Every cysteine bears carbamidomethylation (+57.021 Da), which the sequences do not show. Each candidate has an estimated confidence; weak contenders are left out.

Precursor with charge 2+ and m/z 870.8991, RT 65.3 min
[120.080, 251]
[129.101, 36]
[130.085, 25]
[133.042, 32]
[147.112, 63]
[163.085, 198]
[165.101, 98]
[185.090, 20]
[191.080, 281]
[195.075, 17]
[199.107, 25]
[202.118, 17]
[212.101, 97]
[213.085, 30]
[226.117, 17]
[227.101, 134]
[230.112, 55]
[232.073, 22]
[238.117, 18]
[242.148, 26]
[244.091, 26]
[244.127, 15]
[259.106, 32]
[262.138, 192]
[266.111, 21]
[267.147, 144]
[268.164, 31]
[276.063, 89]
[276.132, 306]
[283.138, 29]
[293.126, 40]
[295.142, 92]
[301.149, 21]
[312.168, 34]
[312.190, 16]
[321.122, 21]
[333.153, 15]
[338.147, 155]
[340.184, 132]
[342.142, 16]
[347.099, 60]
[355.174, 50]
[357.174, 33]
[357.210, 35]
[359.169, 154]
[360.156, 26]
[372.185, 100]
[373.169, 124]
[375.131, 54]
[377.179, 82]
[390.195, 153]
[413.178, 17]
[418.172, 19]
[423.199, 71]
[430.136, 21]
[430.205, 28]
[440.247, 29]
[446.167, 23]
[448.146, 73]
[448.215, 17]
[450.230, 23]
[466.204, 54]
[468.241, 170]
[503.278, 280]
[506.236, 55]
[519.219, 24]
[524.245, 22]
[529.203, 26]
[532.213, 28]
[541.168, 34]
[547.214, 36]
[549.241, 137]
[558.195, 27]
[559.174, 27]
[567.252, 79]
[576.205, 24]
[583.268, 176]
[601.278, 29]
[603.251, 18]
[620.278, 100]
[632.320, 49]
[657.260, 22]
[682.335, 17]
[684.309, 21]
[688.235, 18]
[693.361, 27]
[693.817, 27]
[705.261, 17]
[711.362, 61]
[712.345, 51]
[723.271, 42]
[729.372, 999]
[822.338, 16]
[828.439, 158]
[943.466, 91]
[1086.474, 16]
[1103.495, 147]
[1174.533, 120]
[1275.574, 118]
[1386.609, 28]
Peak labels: 147.112 (y1 +K), 262.138 (y2 +D), 390.195 (y3 +Q), 503.278 (y4 +L), 632.320 (y5 +E), 729.372 (y6 +P), 828.439 (y7 +V), 943.466 (y8 +D), 1103.495 (y9 +C), 1174.533 (y10 +A), 1275.574 (y11 +T), 191.080 (b1 +[Carbamyl]-F), 338.147 (b2 +F), 466.204 (b3 +Q), 567.252 (b4 +T), 129.101 (y1-18), 130.085 (y1-17), 244.127 (y2-18), 372.185 (y3-18), 373.169 (y3-17), 711.362 (y6-18), 712.345 (y6-17), 1086.474 (y9-17), 1386.609 (y12-17), 549.241 (b4-18), 620.278 (b5-18), 163.085 (a1), 199.107 (int. PE-28), 202.118 (int. QT-28), 212.101 (int. QT-18), 227.101 (int. PE), 230.112 (int. QT), 232.073 (int. AC), 242.148 (int. LQ), 244.091 (int. QD), 276.063 (int. CD), 276.132 (int. FQ), 283.138 (int. QTA-18), 301.149 (int. QTA), 340.184 (int. PEL), 347.099 (int. ACD), 357.174 (int. LQD), 359.169 (int. FQT-18), 375.131 (int. CDV), 377.179 (int. FQT), 446.167 (int. ACDV), 448.146 (int. TACD), 448.215 (int. FQTA), 468.241 (int. PELQ), 583.268 (int. PELQD), 120.080 (imm F), 133.042 (imm C(cam))
Best match: [Carbamyl]-FFQTACDVPELQDK
Match confidence: high, 99%
Not ruled out: none
PTMs: carbamylation on the N-terminus; Formula: C76H113N19O26S; Theoretical neutral mass: 1739.7825 Da; Precursor error: +0.7 ppm; Species: Homo sapiens

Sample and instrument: The sample comes from Homo sapiens. Sample conditions: clinical group: histologically normal; time: adult; material: monocytes; extract: basic reversed-phase peptide fractionation; method: basic reversed-phase fractionation, LTQ Orbitrap Elite; fraction: 10. The proteins underwent trypsin digestion. These are HCD spectra.